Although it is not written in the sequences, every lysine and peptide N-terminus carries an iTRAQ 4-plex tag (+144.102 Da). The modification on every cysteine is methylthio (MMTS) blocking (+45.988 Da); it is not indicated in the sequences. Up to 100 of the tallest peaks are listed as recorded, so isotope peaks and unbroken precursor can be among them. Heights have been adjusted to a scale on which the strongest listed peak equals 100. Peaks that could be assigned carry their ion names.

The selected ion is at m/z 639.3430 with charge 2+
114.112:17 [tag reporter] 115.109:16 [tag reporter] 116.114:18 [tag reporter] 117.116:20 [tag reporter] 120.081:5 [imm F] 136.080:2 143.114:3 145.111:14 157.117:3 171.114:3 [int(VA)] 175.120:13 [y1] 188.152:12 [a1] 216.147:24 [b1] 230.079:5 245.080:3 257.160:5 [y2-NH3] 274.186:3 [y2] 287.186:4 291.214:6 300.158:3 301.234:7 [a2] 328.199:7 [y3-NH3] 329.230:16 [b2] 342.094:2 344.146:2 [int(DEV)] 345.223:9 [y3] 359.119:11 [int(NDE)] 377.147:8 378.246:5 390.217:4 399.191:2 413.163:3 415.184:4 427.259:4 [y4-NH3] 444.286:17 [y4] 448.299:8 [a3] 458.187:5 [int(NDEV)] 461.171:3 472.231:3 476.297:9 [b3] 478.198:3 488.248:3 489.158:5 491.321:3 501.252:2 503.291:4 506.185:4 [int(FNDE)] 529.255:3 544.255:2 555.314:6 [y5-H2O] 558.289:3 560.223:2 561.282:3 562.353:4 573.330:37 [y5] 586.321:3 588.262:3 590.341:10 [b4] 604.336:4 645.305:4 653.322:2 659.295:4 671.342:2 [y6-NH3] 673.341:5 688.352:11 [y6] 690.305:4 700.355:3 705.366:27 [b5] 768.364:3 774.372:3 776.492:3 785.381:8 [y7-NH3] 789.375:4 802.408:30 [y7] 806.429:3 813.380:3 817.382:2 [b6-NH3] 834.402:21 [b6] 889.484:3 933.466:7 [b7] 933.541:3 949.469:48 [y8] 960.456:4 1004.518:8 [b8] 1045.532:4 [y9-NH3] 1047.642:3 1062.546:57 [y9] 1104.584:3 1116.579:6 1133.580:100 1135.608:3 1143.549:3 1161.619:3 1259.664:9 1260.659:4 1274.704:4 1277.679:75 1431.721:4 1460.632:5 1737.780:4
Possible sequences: {"ALFNDEVAVR": "high"}
Elemental formula: C54[13C]3H92N15[15N]O17
Calculated mass: 1276.6897 Da
Intensity explained: 56%
Cleavages seen: 9 of 9
Source protein: Uncharacterized protein (DN052_00450, A0A2W1KQN0)

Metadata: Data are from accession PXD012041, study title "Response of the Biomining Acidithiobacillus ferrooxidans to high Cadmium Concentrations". Species of origin: Acidithiobacillus ferrooxidans ATCC 53993. The sample: strain: ATCC 53993; material: cells; itraq mix: control (114), adapted to 100 mM CdSO4 (115), 60 min shock in 75 mM CdSO4 (116). Protein cleavage by trypsin. Spectra were acquired on TripleTOF 5600.